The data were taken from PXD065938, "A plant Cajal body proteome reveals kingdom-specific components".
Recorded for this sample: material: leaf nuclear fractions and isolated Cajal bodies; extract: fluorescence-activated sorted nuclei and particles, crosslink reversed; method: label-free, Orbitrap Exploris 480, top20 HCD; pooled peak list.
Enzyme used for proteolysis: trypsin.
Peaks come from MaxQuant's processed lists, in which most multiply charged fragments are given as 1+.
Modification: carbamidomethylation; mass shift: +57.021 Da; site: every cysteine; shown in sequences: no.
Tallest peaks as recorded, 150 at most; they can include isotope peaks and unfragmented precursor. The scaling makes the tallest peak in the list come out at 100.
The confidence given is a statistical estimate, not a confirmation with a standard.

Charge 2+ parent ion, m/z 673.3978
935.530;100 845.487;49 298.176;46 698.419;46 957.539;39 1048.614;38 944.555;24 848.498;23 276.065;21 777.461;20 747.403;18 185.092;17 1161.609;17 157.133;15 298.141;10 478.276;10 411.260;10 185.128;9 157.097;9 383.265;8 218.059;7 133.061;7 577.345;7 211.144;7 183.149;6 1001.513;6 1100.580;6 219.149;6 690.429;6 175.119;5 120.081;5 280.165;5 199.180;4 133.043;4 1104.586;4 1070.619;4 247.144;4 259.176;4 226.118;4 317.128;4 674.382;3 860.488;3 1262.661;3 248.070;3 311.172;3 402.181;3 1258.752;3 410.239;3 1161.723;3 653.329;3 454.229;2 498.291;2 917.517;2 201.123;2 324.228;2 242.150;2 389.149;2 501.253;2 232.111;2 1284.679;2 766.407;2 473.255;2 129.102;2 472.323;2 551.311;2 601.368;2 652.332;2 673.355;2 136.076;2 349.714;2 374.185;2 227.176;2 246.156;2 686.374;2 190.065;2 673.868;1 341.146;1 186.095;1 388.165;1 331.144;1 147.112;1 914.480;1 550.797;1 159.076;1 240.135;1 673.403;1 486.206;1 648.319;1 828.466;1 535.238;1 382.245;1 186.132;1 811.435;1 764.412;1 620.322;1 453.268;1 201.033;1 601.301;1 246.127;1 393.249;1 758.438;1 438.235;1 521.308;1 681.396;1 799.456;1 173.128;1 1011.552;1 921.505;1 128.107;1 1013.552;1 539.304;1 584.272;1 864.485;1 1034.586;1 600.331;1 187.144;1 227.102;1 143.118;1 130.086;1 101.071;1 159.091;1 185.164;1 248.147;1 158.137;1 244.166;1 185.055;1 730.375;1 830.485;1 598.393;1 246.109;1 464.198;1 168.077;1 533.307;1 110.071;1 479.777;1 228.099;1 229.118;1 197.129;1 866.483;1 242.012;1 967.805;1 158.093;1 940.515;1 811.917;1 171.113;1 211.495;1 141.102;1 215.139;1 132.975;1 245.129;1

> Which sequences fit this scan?
- SPLISASLVGFVR [99%]

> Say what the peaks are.
y1 175.119
y4 478.276
y5 577.345
y6 690.429
y7 777.461
y8 848.498
y9 935.530
y10 1048.614
y12 1258.752
b2 185.092
b3 298.176
b4 411.260
b5 498.291
y1-NH3 158.093
y8-H2O 830.485
y9-H2O 917.517
b3-H2O 280.165
b4-H2O 393.249
a2 157.097
a4 383.265
SA internal 159.076
IS-CO internal 173.128
PL-CO internal 183.149
LI-CO internal 199.180
IS internal 201.123
PL internal 211.144
FV-CO internal 219.149
LI internal 227.176
SAS-H2O internal 228.099
SAS internal 246.109
FV internal 247.144
PLI internal 324.228
imm F 120.081
b2 iso1 186.095
FV internal iso1 248.147

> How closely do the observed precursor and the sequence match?
m/z (calc) = 673.3955; error = +3.3 ppm.

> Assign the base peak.
m/z 935.530 is due to y9, that is, the last 9 residues (SASLVGFVR), charge 1+.

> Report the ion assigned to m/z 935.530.
Ion: y9. m/z: 935.530. Corresponds to the last 9 residues (SASLVGFVR), charge 1+.

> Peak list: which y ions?
y1, y4, y5, y6, y7, y8, y9, y10 and y12.